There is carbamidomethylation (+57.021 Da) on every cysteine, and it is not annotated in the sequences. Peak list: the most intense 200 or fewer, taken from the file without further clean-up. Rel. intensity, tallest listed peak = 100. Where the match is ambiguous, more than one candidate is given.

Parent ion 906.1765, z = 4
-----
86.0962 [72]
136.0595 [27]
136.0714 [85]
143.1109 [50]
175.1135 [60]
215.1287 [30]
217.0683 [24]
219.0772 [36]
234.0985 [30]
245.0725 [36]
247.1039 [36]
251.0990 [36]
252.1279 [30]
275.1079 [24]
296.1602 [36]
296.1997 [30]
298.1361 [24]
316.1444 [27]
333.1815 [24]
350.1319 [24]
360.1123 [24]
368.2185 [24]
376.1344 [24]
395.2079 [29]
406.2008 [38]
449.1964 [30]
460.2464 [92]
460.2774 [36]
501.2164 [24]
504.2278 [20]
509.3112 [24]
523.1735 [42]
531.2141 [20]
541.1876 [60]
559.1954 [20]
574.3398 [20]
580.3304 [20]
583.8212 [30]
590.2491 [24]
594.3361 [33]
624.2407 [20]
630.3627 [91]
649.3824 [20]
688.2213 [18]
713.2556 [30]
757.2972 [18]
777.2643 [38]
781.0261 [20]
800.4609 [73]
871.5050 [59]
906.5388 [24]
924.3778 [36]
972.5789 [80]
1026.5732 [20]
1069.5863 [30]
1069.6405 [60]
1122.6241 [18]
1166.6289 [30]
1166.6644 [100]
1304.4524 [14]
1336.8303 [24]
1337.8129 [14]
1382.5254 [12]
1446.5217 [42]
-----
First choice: AAGDDEAM[Oxidation]FYDEDYVTALEYGLPPTAGLGIGIDR
Probability correct: 0.90
Lower-ranked matches: n/a
Modifications: oxidation on M8
Formula: C160H237N37O57S
Error: +7.3 ppm
Intensity explained: 34%
Backbone bonds with an ion: 9 of 33
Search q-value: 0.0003
Source protein: Lysine--tRNA ligase, heat inducible (lysU, P0A8N6)
Protein's organism: Escherichia coli
Observed mass: 3620.677 Da
Order taken from the database: A1-E6, A7-M8, F9-D13, Y14-L22, P24-T25, G27-L28, G29-I30, G31-R34
Identified fragments: y4 = 460.25; y6 = 630.36; y8 = 800.46; y9 = 871.51; y11 = 1069.59; y12 = 1166.66; y12++ = 583.82; b6 = 559.20; b8 = 777.26; b13 = 1446.52; b6-H2O = 541.19; internal-PPT = 296.16; internal-EYG = 350.13; immonium L/I = 86.10

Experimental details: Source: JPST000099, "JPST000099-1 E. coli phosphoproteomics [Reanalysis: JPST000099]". The sample material stems from Escherichia coli. Sample details: extract: phosphopeptide enrichment. Digestion enzyme: trypsin. The instrument in this experiment was TripleTOF 5600.